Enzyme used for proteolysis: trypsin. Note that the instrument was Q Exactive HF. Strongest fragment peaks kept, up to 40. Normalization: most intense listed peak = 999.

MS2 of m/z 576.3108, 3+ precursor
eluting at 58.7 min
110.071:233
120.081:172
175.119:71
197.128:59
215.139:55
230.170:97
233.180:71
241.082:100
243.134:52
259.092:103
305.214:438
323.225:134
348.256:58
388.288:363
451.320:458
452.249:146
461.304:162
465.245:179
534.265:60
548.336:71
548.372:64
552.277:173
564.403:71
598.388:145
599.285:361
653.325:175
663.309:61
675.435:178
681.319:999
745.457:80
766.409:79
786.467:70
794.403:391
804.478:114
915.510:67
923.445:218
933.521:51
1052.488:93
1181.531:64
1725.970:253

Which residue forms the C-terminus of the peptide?
Lysine [K].

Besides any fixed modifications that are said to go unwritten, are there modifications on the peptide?
Yes (a TMTpro tag on the N-terminus, oxidation on M1, oxidation on M2 and a TMTpro tag on K9).

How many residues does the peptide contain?
Number of residues: 9.

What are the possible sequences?
(+304.21)-M(+15.99)M(+15.99)PASQFFK(+304.21)
Probability correct: 0.99
Close rivals: none found

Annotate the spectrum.
* 451.32 = y1
* 598.39 = y2
* 745.46 = y3
* 452.25 = b1
* 599.29 = b2
* 120.08 = imm. F
* 305.21 = cleaved tag

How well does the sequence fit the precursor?
The mass error is +1.5 ppm, as the calculated m/z is 576.3099.

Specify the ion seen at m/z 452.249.
At m/z 452.249 the ion is b1, which denotes the first residue (M), charge 1+.

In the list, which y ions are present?
y1, y2 and y3.

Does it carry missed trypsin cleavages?
No, none.